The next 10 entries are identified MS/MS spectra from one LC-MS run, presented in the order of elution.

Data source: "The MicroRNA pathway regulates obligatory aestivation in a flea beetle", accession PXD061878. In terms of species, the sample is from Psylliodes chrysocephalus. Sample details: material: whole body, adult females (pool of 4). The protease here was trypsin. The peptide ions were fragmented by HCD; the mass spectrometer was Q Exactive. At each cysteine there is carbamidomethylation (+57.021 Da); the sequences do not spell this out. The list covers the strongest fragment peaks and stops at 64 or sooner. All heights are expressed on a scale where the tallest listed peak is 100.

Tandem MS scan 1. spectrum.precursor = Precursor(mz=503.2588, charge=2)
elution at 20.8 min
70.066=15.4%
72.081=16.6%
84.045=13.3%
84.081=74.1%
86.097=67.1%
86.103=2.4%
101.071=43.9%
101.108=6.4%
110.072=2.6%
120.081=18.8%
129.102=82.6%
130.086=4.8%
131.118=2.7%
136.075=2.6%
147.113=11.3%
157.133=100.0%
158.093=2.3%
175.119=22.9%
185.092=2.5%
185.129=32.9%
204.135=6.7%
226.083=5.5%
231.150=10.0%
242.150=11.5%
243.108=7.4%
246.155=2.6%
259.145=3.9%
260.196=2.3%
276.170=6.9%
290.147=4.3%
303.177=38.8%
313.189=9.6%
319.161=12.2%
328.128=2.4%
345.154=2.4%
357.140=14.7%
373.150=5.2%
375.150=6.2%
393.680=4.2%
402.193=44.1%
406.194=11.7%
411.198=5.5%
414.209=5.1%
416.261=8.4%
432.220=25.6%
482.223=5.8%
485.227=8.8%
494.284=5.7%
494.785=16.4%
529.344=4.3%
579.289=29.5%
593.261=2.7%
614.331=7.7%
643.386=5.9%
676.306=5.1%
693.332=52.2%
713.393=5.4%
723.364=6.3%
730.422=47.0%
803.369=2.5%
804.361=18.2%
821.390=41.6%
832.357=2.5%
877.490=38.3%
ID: ALQNFEGAR (firm, 99%)
Molecular formula: C43H68N14O14
Error: -0.9 ppm
Source protein: Pyrroline-5-carboxylate reductase (PSYICH_LOCUS9884, A0A9P0GHM4)
Ions assigned: 84.045 is Imm-E-18 | 86.097 is Imm-L/I | 101.071 is Imm-Q | 120.081 is Imm-F | 157.133 is a(2) | 158.093 is y(1)-17 | 175.119 is y(1) | 185.129 is b(2) | 242.150 is internal-LQ | 243.108 is internal-QN | 246.155 is y(2) | 290.147 is y(5)(2+) | 303.177 is y(3) | 313.189 is b(3) | 402.193 is y(7)-18(2+) | 411.198 is y(7)(2+) | 414.209 is y(4)-18 | 432.220 is y(4) | 579.289 is y(5) | 676.306 is y(6)-17 | 693.332 is y(6) | 804.361 is y(7)-17 | 821.390 is y(7)

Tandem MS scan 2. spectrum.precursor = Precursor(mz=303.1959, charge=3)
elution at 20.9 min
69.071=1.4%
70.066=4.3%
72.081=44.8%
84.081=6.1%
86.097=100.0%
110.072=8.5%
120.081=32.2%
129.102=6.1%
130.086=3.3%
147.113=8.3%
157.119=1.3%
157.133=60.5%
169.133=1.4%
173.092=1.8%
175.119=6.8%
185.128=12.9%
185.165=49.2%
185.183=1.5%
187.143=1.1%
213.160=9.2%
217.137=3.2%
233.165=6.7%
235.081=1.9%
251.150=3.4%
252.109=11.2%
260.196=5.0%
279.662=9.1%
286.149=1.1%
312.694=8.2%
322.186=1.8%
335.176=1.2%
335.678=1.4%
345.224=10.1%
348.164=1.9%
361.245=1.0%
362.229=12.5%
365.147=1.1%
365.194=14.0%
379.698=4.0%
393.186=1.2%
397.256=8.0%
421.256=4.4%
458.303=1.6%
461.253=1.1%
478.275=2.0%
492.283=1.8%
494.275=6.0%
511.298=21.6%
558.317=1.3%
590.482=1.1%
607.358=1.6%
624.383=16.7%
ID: ALVINHLK (firm, 99%)
Molecular formula: C42H74N12O10
Error: +0.9 ppm
Source protein: Phosphoserine phosphatase (PSYICH_LOCUS497, A0A9P0CCH7)
Ions assigned: 72.081 is Imm-V | 84.081 is Imm-K-17 | 86.097 is Imm-L/I | 110.072 is Imm-H | 129.102 is y(1)-18 | 130.086 is y(1)-17 | 147.113 is y(1) | 157.133 is a(2) | 185.128 is b(2) | 185.165 is internal-LV-28 | 213.160 is internal-LV | 251.150 is internal-HL | 252.109 is internal-NH | 260.196 is y(2) | 312.694 is y(5)(2+) | 362.229 is y(6)(2+) | 365.194 is internal-INH | 397.256 is y(3) | 478.275 is internal-INHL | 494.275 is y(4)-17 | 511.298 is y(4) | 607.358 is y(5)-17 | 624.383 is y(5)

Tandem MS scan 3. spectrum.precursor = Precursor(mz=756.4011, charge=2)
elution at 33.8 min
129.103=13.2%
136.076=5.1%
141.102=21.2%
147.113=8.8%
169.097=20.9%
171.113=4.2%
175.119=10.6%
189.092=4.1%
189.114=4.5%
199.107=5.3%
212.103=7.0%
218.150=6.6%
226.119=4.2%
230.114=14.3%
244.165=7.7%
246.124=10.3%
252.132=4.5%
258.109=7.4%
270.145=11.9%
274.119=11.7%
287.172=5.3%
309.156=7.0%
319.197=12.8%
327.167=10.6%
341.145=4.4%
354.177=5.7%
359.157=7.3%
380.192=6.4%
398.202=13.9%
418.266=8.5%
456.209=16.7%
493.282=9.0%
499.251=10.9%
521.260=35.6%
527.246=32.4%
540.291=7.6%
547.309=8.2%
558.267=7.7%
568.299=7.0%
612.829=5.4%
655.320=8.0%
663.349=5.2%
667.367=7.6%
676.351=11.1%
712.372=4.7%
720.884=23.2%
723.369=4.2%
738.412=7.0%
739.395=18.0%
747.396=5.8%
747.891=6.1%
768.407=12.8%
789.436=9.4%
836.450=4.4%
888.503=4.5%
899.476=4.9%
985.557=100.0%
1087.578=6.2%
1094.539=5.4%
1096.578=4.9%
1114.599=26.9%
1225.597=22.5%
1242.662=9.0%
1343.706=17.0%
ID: APTQEPVIEEVTAK (firm, 99%)
Molecular formula: C66H110N16O24
Error: -0.2 ppm
Source protein: Thioredoxin domain-containing protein (PSYICH_LOCUS13822, A0A9P0DBS1)
Ions assigned: 129.103 is y(1)-18 | 141.102 is a(2) | 147.113 is y(1) | 169.097 is b(2) | 171.113 is internal-PT-28 | 199.107 is internal-PT | 212.103 is internal-TQ-18 | 218.150 is y(2) | 230.114 is internal-TQ | 252.132 is b(3)-18 | 258.109 is internal-QE | 270.145 is b(3) | 309.156 is internal-PTQ-18 | 319.197 is y(3) | 327.167 is internal-PTQ | 341.145 is internal-TQE-18 | 359.157 is internal-TQE | 380.192 is b(4)-18 | 398.202 is b(4) | 418.266 is y(4) | 456.209 is internal-PTQE | 493.282 is y(9)(2+) | 499.251 is a(5) | 527.246 is b(5) | 547.309 is y(5) | 568.299 is internal-PVIEE | 612.829 is y(11)-18(2+) | 663.349 is y(12)-18(2+) | 667.367 is internal-PVIEEV | 676.351 is y(6) | 712.372 is y(13)-17(2+) | 720.884 is y(13)(2+) | 723.369 is b(7) | 747.396 is precursor-18(2+) | 747.891 is precursor-17(2+) | 789.436 is y(7) | 836.450 is b(8) | 888.503 is y(8) | 985.557 is y(9) | 1094.539 is b(10) | 1114.599 is y(10) | 1242.662 is y(11) | 1343.706 is y(12)

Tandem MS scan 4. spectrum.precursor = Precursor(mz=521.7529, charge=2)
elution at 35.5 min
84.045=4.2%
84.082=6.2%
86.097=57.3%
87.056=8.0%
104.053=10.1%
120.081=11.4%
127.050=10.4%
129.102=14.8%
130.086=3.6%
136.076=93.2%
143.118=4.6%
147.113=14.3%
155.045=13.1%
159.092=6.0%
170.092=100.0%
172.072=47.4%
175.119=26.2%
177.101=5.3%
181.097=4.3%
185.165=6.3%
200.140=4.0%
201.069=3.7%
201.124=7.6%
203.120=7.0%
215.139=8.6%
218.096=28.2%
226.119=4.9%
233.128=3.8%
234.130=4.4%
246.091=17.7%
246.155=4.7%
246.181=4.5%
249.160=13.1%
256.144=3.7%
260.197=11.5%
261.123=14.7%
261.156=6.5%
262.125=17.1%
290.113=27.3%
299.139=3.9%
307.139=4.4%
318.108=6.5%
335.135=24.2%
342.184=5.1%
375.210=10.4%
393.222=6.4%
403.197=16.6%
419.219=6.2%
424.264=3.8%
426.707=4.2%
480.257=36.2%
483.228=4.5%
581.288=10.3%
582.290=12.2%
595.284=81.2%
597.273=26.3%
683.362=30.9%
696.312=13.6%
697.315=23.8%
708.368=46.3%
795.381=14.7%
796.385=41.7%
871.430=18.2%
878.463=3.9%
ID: GNYLDSFAR (firm, 99%)
Molecular formula: C46H67N13O15
Error: +3.2 ppm
Source protein: Uncharacterized protein (PSYICH_LOCUS5437, A0A9P0GCH6)
Ions assigned: 86.097 is Imm-L/I | 87.056 is Imm-N | 120.081 is Imm-F | 136.076 is Imm-Y | 155.045 is b(2)-17 | 172.072 is b(2) | 175.119 is y(1) | 246.155 is y(2) | 307.139 is a(3) | 318.108 is b(3)-17 | 335.135 is b(3) | 393.222 is y(3) | 480.257 is y(4) | 595.284 is y(5) | 708.368 is y(6) | 871.430 is y(7)

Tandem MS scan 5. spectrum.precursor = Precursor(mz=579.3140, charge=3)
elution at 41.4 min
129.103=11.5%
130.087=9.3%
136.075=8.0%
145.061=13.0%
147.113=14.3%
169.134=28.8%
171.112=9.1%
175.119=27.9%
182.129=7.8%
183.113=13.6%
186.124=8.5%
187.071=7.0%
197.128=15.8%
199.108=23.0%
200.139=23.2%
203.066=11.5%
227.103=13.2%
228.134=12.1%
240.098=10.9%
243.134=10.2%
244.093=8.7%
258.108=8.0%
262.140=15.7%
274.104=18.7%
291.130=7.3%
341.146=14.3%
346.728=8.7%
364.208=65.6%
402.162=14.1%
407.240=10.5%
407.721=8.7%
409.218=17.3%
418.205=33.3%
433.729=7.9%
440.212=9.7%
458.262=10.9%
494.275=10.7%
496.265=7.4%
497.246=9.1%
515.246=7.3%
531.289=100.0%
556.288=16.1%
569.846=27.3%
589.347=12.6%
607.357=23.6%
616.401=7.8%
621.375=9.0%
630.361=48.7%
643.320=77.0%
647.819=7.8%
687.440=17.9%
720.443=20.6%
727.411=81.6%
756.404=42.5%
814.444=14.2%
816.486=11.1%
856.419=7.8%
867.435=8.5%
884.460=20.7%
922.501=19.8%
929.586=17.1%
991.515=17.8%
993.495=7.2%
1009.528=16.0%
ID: VAVHSLLSDSPVLQDR (firm, 99%)
Molecular formula: C75H126N22O25
Error: -3.6 ppm
Source protein: PPPDE domain-containing protein (PSYICH_LOCUS9879, A0A9P0GHG8)
Ions assigned: 169.134 is internal-PV-28 | 171.112 is b(2) | 175.119 is y(1) | 197.128 is internal-PV | 203.066 is internal-SD | 244.093 is internal-QD | 364.208 is y(6)(2+) | 407.240 is b(4) | 407.721 is y(7)(2+) | 418.205 is y(3) | 494.275 is b(5) | 496.265 is b(10)-18(2+) | 531.289 is y(4) | 556.288 is y(10)-18(2+) | 589.347 is b(6)-18 | 607.357 is b(6) | 630.361 is y(5) | 720.443 is b(7) | 727.411 is y(6) | 814.444 is y(7) | 922.501 is b(9) | 991.515 is b(10)-18 | 1009.528 is b(10)
Probable second peptide in the scan: SGEQLSFSFR (2+, m/z 579.28): 145.061 is b(2) | 274.104 is b(3) | 402.162 is b(4) | 409.218 is y(3) | 515.246 is b(5) | 643.320 is y(5) | 756.404 is y(6) | 884.460 is y(7)

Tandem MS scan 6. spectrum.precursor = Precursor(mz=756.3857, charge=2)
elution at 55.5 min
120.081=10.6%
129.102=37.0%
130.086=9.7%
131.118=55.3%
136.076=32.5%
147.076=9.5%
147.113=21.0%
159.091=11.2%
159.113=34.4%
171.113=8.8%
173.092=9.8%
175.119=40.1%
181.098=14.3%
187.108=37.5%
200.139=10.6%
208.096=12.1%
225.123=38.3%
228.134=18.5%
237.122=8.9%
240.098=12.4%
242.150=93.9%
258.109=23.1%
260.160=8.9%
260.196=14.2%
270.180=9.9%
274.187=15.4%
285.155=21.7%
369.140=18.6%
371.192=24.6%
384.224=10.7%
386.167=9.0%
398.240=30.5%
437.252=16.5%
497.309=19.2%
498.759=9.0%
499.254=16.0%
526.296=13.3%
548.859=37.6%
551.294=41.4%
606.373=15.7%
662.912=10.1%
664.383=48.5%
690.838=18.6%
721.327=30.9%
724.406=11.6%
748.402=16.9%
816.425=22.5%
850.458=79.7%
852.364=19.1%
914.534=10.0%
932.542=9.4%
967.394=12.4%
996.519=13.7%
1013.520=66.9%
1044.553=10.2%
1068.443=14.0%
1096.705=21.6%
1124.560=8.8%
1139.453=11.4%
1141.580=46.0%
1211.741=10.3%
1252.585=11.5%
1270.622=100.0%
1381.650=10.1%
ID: LQEQYWLNYVR (firm, 99%)
Molecular formula: C71H102N18O19
Error: -0.0 ppm
Source protein: Saposin B-type domain-containing protein (PSYICH_LOCUS11030, A0A9P0D3A0)
Ions assigned: 136.076 is Imm-Y | 159.091 is Imm-W | 175.119 is y(1) | 200.139 is internal-LN-28 | 225.123 is b(2)-17 | 228.134 is internal-LN | 240.098 is internal-QE-18 | 242.150 is b(2) | 258.109 is internal-QE | 274.187 is y(2) | 371.192 is b(3) | 386.167 is internal-QEQ | 437.252 is y(3) | 499.254 is b(4) | 551.294 is y(4) | 664.383 is y(5) | 690.838 is y(10)-18(2+) | 850.458 is y(6) | 1013.520 is y(7) | 1124.560 is y(8)-17 | 1141.580 is y(8) | 1270.622 is y(9) | 1381.650 is y(10)-17
Probable second peptide in the scan: IPSAVGYQPTLATDMGTMQER (3+, m/z 756.03): 721.327 is y(6) | 816.425 is b(8) | 967.394 is y(8) | 1068.443 is y(9)

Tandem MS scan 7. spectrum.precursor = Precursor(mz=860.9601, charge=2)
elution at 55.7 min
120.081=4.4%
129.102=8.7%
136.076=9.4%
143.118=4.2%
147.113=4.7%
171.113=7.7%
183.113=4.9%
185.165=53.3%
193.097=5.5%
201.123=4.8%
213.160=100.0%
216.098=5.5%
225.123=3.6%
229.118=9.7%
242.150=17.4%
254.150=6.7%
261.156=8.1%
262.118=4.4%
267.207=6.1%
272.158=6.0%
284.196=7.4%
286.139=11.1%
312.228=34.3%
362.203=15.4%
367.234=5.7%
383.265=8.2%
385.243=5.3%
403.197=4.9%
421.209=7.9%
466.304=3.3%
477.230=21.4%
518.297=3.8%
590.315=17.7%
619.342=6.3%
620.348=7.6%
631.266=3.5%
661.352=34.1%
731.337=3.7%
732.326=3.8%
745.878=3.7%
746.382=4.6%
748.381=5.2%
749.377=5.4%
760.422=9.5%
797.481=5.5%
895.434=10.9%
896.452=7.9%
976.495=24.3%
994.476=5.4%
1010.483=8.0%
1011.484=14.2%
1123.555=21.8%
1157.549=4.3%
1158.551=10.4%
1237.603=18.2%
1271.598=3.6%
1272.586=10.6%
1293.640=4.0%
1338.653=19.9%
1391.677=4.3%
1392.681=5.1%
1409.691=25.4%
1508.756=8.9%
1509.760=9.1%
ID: VLVATNFDTVALDTNK (firm, 99%)
Molecular formula: C76H125N19O26
Error: +0.8 ppm
Source protein: Protein disulfide-isomerase (PSYICH_LOCUS9341, A0A9P0GF67)
Ions assigned: 120.081 is Imm-F | 129.102 is y(1)-18 | 143.118 is internal-VA-28 | 147.113 is y(1) | 171.113 is internal-VA | 183.113 is internal-TV-18 | 185.165 is a(2) | 201.123 is internal-TV | 213.160 is b(2) | 216.098 is internal-TN | 261.156 is y(2) | 262.118 is internal-NF | 284.196 is internal-LVA | 312.228 is b(3) | 362.203 is y(3) | 383.265 is b(4) | 385.243 is internal-LVAT | 466.304 is b(5)-18 | 477.230 is y(4) | 590.315 is y(5) | 661.352 is y(6) | 745.878 is y(14)-18(2+) | 746.382 is y(14)-18(2+)+i | 760.422 is y(7) | 976.495 is y(9) | 1123.555 is y(10) | 1237.603 is y(11) | 1338.653 is y(12) | 1391.677 is y(13)-18 | 1392.681 is y(13)-18+i | 1409.691 is y(13) | 1508.756 is y(14) | 1509.760 is y(14)+i
Probable second peptide in the scan: LDGYNFDFETSNGIK (2+, m/z 860.40): 229.118 is b(2) | 286.139 is b(3) | 518.297 is y(5) | 619.342 is y(6) | 748.381 is y(7) | 1010.483 is y(9) | 1157.549 is y(10) | 1271.598 is y(11)

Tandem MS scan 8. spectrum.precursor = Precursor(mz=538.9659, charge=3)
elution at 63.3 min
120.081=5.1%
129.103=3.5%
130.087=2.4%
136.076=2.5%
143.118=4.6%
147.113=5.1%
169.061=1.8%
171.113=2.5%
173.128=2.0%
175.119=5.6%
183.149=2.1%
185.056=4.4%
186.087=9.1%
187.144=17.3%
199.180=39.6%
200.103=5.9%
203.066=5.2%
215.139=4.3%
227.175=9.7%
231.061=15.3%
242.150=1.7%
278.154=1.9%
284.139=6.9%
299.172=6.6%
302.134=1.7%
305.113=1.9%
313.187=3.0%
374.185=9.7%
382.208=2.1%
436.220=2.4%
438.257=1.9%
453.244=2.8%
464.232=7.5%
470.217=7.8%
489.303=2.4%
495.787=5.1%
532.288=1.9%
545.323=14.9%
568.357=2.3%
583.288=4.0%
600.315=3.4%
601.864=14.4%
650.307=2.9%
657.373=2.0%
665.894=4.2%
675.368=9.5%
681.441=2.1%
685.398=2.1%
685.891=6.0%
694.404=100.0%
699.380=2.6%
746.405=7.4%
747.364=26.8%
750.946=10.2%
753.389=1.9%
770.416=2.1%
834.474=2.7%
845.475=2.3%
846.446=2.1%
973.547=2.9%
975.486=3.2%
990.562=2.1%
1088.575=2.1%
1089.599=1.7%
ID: TLAQLLDSIQFHTK (good, 90%)
Molecular formula: C73H119N19O22
Error: -1.1 ppm
Source protein: Membrane-associated protein Hem (PSYICH_LOCUS2994, A0A9P0CH16)
Ions assigned: 120.081 is Imm-F | 129.103 is y(1)-18 | 130.087 is y(1)-17 | 147.113 is y(1) | 187.144 is a(2) | 215.139 is b(2) | 532.288 is y(4) | 675.368 is b(12)-18(2+) | 975.486 is y(8) | 1088.575 is y(9)

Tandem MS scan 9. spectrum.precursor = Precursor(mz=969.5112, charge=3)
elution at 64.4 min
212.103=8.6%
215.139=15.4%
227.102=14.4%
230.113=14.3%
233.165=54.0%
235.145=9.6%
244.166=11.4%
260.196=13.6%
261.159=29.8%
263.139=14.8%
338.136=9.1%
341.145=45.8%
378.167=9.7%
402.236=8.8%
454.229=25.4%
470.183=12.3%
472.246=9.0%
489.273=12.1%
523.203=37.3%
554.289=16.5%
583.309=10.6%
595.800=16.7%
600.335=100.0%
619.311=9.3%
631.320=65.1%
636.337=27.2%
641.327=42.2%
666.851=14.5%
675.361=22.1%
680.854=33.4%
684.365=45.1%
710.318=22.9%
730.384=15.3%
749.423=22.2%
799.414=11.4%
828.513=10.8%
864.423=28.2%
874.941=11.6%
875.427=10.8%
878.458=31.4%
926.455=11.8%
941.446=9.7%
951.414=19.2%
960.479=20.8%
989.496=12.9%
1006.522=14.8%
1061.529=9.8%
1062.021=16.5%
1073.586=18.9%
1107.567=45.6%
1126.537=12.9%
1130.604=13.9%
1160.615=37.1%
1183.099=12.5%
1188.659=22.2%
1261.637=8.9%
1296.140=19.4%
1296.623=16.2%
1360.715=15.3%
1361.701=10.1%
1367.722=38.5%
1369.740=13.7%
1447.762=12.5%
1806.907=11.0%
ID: YVLPHTHDLNAVVSSLSSDGVLTVSAPK (good, 90%)
Molecular formula: C129H208N34O42
Error: -2.3 ppm
Source protein: SHSP domain-containing protein (PSYICH_LOCUS8704, A0A9P0GCU5)
Ions assigned: 235.145 is a(2) | 244.166 is y(2) | 263.139 is b(2) | 402.236 is y(4) | 595.800 is b(10)(2+) | 631.320 is b(11)(2+) | 680.854 is b(12)(2+) | 730.384 is b(13)(2+) | 1073.586 is y(11) | 1160.615 is y(12) | 1261.637 is b(11) | 1447.762 is y(15)

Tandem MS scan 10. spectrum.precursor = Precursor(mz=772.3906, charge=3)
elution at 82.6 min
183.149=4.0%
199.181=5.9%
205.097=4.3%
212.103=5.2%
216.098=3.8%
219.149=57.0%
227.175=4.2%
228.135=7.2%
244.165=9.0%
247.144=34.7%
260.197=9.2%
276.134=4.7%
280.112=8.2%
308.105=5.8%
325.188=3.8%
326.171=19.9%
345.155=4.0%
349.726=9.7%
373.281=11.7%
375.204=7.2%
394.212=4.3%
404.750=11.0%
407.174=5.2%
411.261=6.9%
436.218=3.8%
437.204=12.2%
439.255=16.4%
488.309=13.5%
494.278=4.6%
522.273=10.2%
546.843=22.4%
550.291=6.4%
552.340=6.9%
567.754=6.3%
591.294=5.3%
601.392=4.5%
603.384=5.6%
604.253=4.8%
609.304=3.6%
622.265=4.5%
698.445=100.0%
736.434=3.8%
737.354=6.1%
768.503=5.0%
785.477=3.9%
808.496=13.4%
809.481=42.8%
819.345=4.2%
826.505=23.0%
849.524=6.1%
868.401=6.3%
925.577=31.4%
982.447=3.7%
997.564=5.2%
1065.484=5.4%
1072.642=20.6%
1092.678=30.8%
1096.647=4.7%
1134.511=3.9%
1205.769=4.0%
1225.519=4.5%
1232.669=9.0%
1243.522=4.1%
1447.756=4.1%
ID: FVFGASAGMGGTCFVQPLDLLK (firm, 99%)
Molecular formula: C106H163N25O29S2
Error: +0.4 ppm
Source protein: Mitochondrial 2-oxoglutarate/malate carrier protein (PSYICH_LOCUS2028, A0A9P0CAR4)
Ions assigned: 199.181 is internal-LL-28 | 205.097 is internal-FG | 216.098 is internal-GAS | 219.149 is a(2) | 227.175 is internal-LL | 228.135 is internal-VQ | 247.144 is b(2) | 260.197 is y(2) | 276.134 is internal-FGA | 280.112 is internal-CF-28 | 308.105 is internal-CF | 325.188 is internal-VQP | 326.171 is internal-PLD | 349.726 is y(6)(2+) | 373.281 is y(3) | 375.204 is internal-FVQ | 394.212 is b(3) | 404.750 is y(7)-18(2+) | 407.174 is internal-CFV | 439.255 is internal-PLDL | 488.309 is y(4) | 494.278 is a(5) | 522.273 is b(5) | 552.340 is internal-PLDLL | 591.294 is b(6)-18 | 601.392 is y(5) | 609.304 is b(6) | 698.445 is y(6) | 737.354 is b(8) | 808.496 is y(7)-18 | 809.481 is y(7)-17 | 826.505 is y(7) | 868.401 is b(9) | 925.577 is y(8) | 982.447 is b(11) | 1065.484 is b(12)-18 | 1072.642 is y(9) | 1225.519 is b(13)-18 | 1232.669 is y(10) | 1243.522 is b(13) | 1447.756 is y(13)